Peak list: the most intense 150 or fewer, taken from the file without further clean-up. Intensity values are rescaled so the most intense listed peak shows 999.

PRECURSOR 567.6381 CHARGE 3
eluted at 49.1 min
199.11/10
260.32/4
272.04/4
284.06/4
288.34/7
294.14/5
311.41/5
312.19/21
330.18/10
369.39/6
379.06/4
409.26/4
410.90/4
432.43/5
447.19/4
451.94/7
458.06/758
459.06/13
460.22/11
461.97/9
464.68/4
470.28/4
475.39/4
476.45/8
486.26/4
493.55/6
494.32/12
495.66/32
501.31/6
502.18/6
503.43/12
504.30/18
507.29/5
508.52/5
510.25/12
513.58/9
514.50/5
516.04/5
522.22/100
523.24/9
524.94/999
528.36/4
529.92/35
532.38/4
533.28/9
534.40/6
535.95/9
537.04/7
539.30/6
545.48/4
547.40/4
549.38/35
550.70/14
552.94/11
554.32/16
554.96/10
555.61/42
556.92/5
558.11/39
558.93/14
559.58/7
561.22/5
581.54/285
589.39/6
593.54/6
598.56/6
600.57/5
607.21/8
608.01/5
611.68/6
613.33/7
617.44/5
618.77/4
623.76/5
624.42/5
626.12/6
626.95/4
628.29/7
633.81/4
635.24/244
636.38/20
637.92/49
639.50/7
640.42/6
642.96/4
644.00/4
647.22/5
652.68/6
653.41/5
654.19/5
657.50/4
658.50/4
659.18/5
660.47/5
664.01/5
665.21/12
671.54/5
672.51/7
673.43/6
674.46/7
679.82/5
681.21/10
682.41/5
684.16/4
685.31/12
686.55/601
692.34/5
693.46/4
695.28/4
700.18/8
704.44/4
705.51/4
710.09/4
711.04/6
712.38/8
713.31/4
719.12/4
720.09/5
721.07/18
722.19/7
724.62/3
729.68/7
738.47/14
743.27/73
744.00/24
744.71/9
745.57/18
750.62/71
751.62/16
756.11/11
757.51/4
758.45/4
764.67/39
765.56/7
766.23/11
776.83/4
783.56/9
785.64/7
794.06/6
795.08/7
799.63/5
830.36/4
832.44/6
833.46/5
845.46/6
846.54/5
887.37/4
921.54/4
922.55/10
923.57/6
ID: ESIPIIPSREFQER (near certain)
Modified residues: none; Chemical formula: C75H121N21O24; Monoisotopic mass: 1699.8893 Da; Precursor error: +1.8 ppm; Share of listed intensity explained: 75%; Cleavages seen: 6 of 13; Measured neutral mass: 1699.892 Da; Residues whose order the peaks leave open: E1-S2, S8-R14
Fragment ions: 312.19 = b3-H2O; 458.06 = y11³⁺; 495.66 = y12³⁺; 522.22 = b5-H2O; 523.24 = b5-H2O isotope; 524.94 = y8²⁺; 581.54 = y9²⁺; 635.24 = b11²⁺ or b6-H2O; 637.92 = y10²⁺; 686.55 = y11²⁺; 743.27 = y12²⁺; 750.62 = b7; 751.62 = b7 isotope

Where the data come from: The sample material stems from Magallana gigas. Experimental condition: material: gill mitochondria. Proteins were cut into peptides with trypsin. Fragmented using CID. Fragment tolerance: 0.5 m/z.